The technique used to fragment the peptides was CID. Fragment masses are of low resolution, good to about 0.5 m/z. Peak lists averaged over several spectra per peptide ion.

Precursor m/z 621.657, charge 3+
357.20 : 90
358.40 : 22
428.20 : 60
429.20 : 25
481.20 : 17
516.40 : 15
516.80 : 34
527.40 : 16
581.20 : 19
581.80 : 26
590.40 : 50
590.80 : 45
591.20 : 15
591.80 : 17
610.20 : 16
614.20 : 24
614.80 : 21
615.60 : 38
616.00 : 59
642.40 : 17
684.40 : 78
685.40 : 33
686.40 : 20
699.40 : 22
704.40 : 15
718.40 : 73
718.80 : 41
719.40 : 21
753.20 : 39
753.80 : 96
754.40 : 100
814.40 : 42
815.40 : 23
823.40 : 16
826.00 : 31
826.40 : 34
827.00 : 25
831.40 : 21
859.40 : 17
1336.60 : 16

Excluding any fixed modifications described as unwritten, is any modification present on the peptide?
None to report.

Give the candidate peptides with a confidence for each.
LVVTDGVFSMDGDVAPLK (confidence 99%)

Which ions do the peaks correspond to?
- y3, 357.20
- y3 isotope, 358.40
- y4, 428.20
- b10-H2O 2+, 516.40
- y10 2+, 516.80
- y5, 527.40
- y11 2+, 590.40
- parent-H2O 3+, 616.00
- y6, 642.40
- b7, 684.40
- b7 isotope, 685.40
- y7, 699.40
- b14 2+, 718.40
- b15 2+, 753.80
- y8, 814.40
- y8 isotope, 815.40
- y16 2+, 826.40
- b8, 831.40
- b17 2+, 859.40
- b13, 1336.60

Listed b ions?
b7, b8, b13, b14, b15 and b17.